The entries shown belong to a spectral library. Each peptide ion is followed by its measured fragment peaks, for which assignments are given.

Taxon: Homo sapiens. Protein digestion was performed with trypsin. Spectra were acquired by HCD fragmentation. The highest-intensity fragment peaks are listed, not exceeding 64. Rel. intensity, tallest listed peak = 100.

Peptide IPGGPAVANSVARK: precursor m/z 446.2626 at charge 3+
102.055	9	?
104.053	9	?
110.072	22	?
120.081	34	?
127.087	5	?
129.103	36	y1-H2O
130.086	17	y1-NH3
136.076	28	?
147.113	30	y1
155.082	10	?
157.134	10	?
158.092	8	?
159.092	5	?
167.056	12	?
173.129	16	?
175.119	32	?
186.088	6	?
186.124	10	?
201.124	15	?
203.103	11	?
210.285	14	?
210.298	15	?
212.103	10	PGG internal
266.114	6	?
272.172	15	?
274.663	11	?
283.140	17	GGPA internal
319.173	11	?
342.019	11	?
359.029	31	?
360.030	100	?
374.251	14	y3
380.194	36	PGGPA internal
408.567	17	y13+++
418.257	16	?
430.092	5	?
432.256	20	?
440.891	18	?
451.267	12	?
473.320	10	y4
479.264	21	PGGPAV internal
493.277	12	b6
506.798	5	y10++
533.285	11	?
535.309	11	y11++
545.342	28	?
546.300	13	?
560.350	18	y5
563.823	19	y12++
591.300	16	?
603.311	19	?
612.346	21	y13++
628.379	22	?
657.369	10	y6-NH3
674.394	27	y6
677.351	9	?
692.376	21	?
707.305	8	?
728.405	11	y7-NH3
729.422	10	?
745.433	35	y7
778.347	9	?
793.422	5	?
844.497	11	y8
How sure: secure, 99%